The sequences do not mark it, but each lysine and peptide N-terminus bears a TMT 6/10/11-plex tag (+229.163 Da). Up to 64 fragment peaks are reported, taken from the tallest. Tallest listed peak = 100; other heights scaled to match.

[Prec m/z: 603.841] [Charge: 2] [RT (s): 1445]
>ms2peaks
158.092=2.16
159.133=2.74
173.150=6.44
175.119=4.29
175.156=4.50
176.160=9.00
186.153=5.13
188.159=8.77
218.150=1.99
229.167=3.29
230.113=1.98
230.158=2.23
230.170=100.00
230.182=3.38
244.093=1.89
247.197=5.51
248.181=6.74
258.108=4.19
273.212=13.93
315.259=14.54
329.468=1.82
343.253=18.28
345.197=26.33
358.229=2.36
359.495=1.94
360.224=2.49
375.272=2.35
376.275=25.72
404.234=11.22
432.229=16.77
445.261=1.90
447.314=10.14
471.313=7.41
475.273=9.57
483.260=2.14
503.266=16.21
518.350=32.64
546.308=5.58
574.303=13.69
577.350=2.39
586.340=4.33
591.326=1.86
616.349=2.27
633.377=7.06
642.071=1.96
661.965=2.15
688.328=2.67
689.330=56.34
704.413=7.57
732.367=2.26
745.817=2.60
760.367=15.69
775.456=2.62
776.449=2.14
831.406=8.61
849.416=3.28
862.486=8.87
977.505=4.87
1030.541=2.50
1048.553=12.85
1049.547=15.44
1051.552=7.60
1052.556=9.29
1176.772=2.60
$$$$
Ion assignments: 230.11 is int. SAA, 230.17 is cleaved tag, 258.11 is int. AAD, 345.20 is b1, 376.28 is y1, 404.23 is a2, 432.23 is b2, 447.31 is y2, 475.27 is a3, 503.27 is b3, 518.35 is y3, 546.31 is a4, 574.30 is b4, 616.35 is y4-NH3, 633.38 is y4, 689.33 is b5, 704.41 is y5, 732.37 is a6, 760.37 is b6, 775.46 is y6, 831.41 is b7, 862.49 is y7
First choice: DSAADAAK
Confidence: near certain, 99%
PTMs: only the fixed ones
Calculated monoisotopic mass: 1205.6658 Da
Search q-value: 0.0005
Organism: Pisum sativum
Order not fixed by the main ion series: none

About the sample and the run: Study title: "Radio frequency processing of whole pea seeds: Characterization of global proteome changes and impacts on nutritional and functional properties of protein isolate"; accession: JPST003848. Sample origin: Lathyrus oleraceus subsp. oleraceus. Recorded for this sample: material: seed protein isolate. Enzymatic digestion was performed using trypsin. MS instrument: Q Exactive | fragmentation: HCD.